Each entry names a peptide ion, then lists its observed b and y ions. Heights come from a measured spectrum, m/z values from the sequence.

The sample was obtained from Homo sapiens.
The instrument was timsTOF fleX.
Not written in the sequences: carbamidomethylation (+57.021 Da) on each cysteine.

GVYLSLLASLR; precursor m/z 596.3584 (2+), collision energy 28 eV
320.160,93 [b3]
375.235,677 [y3]
446.272,533 [y4]
520.277,542 [b5]
559.356,745 [y5]
672.440,483 [y6]
759.472,999 [y7]
817.482,339 [b8]
872.556,686 [y8]
1035.620,491 [y9]

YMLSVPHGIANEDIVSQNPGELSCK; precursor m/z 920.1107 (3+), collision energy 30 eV
295.111,649 [b2]
394.175,435 [y3]
408.195,273 [b3]
495.227,478 [b4]
507.260,598 [y4]
560.259,802 [y10²⁺]
609.793,734 [y11²⁺]
636.302,401 [y5]
666.335,700 [y12²⁺]
693.324,333 [y6]
714.335,470 [b13²⁺]
723.848,546 [y13²⁺]
770.877,828 [b14²⁺]
790.376,897 [y7]
820.411,751 [b15²⁺]
863.927,649 [b16²⁺]
885.429,273 [b8]
904.419,418 [y8]
927.956,461 [b17²⁺]
984.978,666 [b18²⁺]
1032.478,794 [y9]
1033.504,350 [b19²⁺]
1083.018,999 [y20²⁺]
1119.510,538 [y10]
1183.078,615 [b22²⁺]
1183.593,598 [b11]
1218.578,85 [y11]
1232.610,948 [y23²⁺]
1298.131,179 [y24²⁺]

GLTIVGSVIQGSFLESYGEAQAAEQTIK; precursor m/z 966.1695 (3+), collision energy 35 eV
361.245,539 [y3]
484.313,500 [b5]
573.293,999 [y11²⁺]
618.346,206 [y5]
628.366,698 [b7]
689.383,293 [y6]
727.435,182 [b8]
760.420,531 [y7]
840.519,174 [b9]
888.479,674 [y8]
892.939,507 [y16²⁺]
959.516,452 [y9]
964.965,516 [y18²⁺]
968.578,380 [b10]
1085.537,333 [y20²⁺]
1145.580,642 [y11]
1178.587,166 [y22²⁺]
1207.098,412 [y23²⁺]
1256.632,468 [y24²⁺]
1259.699,262 [b13]
1308.643,571 [y12]
1372.783,389 [b14]
1395.675,666 [y13]

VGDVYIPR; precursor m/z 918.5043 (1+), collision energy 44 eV
272.172,999 [y2]
534.256,567 [b5]
647.340,451 [b6]
647.388,557 [y5]
762.414,298 [y6]
819.436,327 [y7]

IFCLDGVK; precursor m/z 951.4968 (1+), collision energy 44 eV
303.203,483 [y3]
421.190,467 [b3]
531.314,524 [y5]
534.274,620 [b4]
649.301,435 [b5]
691.344,999 [y6]
706.323,419 [b6]
805.391,250 [b7]
838.413,354 [y7]

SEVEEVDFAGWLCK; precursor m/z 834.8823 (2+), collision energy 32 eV
307.143,114 [y2]
316.150,999 [b3]
420.228,475 [y3]
445.193,505 [b4]
574.235,650 [b5]
606.307,921 [y4]
663.328,734 [y5]
673.304,481 [b6]
734.365,463 [y6]
788.331,259 [b7]
881.434,307 [y7]
935.399,475 [b8]
996.461,656 [y8]
1006.436,253 [b9]
1063.458,60 [b10]
1095.529,241 [y9]
1224.572,325 [y10]
1249.537,54 [b11]
1353.614,217 [y11]
1362.621,150 [b12]
1452.683,54 [y12]

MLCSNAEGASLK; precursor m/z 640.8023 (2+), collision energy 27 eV
245.132,999 [b2]
347.229,453 [y3]
604.330,583 [y6]
675.367,231 [y7]
863.339,333 [b8]
876.442,444 [y9]
1036.473,351 [y10]
1134.492,537 [b11]

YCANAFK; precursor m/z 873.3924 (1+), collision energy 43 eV
294.181,476 [y2]
479.261,999 [y4]
509.181,105 [b4]
550.298,534 [y5]
580.218,441 [b5]
727.287,558 [b6]

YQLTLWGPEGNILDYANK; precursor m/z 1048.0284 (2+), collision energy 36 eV
506.261,681 [b4]
610.283,620 [y5]
619.345,999 [b5]
805.424,530 [b6]
862.446,545 [b7]

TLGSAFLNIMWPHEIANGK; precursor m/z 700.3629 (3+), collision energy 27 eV
430.230,459 [b5]
577.298,887 [b6]
761.895,795 [y13²⁺]
835.430,591 [y14²⁺]
870.948,846 [y15²⁺]
942.975,999 [y17²⁺]
1048.550,367 [b10]

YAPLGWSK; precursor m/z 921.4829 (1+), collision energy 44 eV
420.224,536 [y3]
445.245,625 [b4]
477.246,560 [y4]
687.382,999 [y6]
688.345,325 [b6]
758.420,390 [y7]
775.377,276 [b7]

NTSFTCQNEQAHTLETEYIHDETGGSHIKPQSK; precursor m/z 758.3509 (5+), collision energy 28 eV
216.098,525 [b2]
459.256,865 [y4]
551.246,93 [b5]
587.351,391 [y5]
700.435,525 [y6]
709.791,999 [b12²⁺]
760.315,422 [b13²⁺]
839.335,402 [b7]
953.378,237 [b8]

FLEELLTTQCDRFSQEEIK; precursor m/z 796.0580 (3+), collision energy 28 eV
260.197,220 [y2]
261.160,327 [b2]
390.202,228 [b3]
518.282,323 [y4]
519.245,251 [b4]
632.329,372 [b5]
656.304,311 [y10²⁺]
720.333,148 [y11²⁺]
733.373,334 [y6]
745.413,266 [b6]
753.867,353 [b12²⁺]
770.857,247 [y12²⁺]
821.380,353 [y13²⁺]
846.461,224 [b7]
877.923,999 [y14²⁺]
880.441,125 [y7]
934.465,323 [y15²⁺]
934.946,281 [b15²⁺]
998.986,300 [y16²⁺]
999.467,232 [b16²⁺]
1063.507,254 [y17²⁺]
1063.989,319 [b17²⁺]
1075.567,216 [b9]
1120.531,228 [b18²⁺]
1235.598,220 [b10]

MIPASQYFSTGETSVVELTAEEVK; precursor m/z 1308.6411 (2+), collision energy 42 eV
413.222,838 [b4]
628.312,529 [b6]
1017.546,470 [y9]
1126.524,764 [b10]
1312.588,999 [b12]
1490.758,426 [y14]